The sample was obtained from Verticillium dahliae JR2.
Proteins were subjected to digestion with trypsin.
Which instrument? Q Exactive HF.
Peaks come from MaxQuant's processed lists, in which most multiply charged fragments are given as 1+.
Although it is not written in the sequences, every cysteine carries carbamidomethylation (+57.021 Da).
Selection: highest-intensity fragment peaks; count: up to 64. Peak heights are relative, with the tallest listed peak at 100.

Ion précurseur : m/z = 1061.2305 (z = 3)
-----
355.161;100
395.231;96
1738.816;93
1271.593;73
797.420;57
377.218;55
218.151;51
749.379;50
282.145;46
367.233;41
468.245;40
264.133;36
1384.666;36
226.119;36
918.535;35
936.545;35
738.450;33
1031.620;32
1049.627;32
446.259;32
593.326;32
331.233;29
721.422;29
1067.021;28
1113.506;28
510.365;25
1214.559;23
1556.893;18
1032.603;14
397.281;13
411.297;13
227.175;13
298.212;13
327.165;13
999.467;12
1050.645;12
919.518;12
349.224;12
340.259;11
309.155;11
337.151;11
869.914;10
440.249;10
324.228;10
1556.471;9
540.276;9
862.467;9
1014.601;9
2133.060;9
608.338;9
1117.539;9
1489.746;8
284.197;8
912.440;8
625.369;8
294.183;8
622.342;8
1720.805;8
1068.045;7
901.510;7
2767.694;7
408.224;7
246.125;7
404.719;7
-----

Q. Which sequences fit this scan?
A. ILIAVGGNPTIPPSIPGAELGTNSDGFFDIAK, near certain

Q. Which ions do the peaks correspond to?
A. 218.151 -> y2; 226.119 -> PGA internal; 227.175 -> b2; 264.133 -> PPS-H2O internal; 282.145 -> PPS internal; 284.197 -> IAV internal; 298.212 -> LIA internal; 331.233 -> y3; 340.259 -> b3; 355.161 -> PGAE internal; 397.281 -> LIAV internal; 411.297 -> b4; 446.259 -> y4; 468.245 -> PGAEL internal; 510.365 -> b5; 593.326 -> y5; 721.422 -> b8-NH3; 738.450 -> b8; 797.420 -> y7; 869.914 -> y17²⁺; 912.440 -> y8; 918.535 -> b10-H2O; 919.518 -> b10-NH3; 936.545 -> b10; 999.467 -> y9; 1031.620 -> b11-H2O; 1032.603 -> b11-NH3; 1049.627 -> b11; 1067.021 -> y21²⁺; 1113.506 -> y10; 1214.559 -> y11; 1271.593 -> y12; 1384.666 -> y13; 1720.805 -> y17-H2O; 1738.816 -> y17; 2133.060 -> y21